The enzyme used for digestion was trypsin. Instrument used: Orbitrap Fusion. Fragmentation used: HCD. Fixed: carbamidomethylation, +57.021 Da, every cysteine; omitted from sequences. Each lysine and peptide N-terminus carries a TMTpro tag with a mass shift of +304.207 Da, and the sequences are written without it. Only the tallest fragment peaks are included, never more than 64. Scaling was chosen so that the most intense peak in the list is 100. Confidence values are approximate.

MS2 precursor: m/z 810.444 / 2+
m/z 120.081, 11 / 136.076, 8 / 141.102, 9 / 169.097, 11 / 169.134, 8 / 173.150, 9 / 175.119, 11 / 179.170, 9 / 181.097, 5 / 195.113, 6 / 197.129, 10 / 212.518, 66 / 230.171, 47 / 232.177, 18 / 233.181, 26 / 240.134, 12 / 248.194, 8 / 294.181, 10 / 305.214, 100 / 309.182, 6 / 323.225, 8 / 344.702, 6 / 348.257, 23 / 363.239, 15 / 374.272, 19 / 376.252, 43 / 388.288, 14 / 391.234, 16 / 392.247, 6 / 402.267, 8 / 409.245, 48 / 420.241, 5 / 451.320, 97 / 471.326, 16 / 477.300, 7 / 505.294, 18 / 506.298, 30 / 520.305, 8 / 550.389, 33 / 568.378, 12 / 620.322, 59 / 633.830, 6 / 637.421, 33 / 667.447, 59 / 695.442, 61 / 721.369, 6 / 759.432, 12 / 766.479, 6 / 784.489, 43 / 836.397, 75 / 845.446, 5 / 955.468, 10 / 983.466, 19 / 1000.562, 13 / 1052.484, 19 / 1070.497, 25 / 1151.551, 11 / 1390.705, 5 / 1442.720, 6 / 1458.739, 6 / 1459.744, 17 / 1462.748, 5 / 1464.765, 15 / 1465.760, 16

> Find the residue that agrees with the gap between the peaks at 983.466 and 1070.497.
A difference of 87.031 is observed; it matches serine (S), residue mass 87.032.

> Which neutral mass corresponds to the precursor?
1618.873 Da, where the mass equals 2 times (m/z − 1.00728).

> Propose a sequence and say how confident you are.
AEDTDFSVK
ID confidence: 99%

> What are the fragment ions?
305.214 = whole tag; 451.320 = y1; 836.397 = b5; 620.322 = b3; 784.489 = y4; 376.252 = b1; 550.389 = y2; 637.421 = y3; 1070.497 = b7; 348.257 = a1; 1052.484 = b7-H2O; 983.466 = b6; 505.294 = b2; 1000.562 = y6; 1151.551 = b8-H2O; 120.081 = imm(F); 955.468 = a6; 477.300 = a2; 721.369 = b4; 766.479 = y4-H2O

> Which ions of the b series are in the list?
b1, b2, b3, b4, b5, b6 and b7.

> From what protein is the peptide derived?
Neuronal acetylcholine receptor subunit alpha-4 (Chrna4, P09483), residues 584 to 592.

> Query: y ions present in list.
y1, y2, y3, y4 and y6.